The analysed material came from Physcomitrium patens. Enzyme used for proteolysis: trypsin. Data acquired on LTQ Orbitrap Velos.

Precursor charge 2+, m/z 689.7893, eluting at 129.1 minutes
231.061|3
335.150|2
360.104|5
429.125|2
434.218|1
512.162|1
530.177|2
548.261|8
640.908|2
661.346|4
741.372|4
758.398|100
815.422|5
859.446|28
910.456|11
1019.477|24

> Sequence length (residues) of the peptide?
Residue count: 11.

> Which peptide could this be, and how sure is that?
DDEC[Carbamidomethyl]TPINVC[Carbamidomethyl]R [confident]

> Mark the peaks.
335.150 y2, 434.218 y3, 548.261 y4, 661.346 y5, 758.398 y6, 859.446 y7, 1019.477 y8, 231.061 b2, 360.104 b3, 741.372 y6-NH3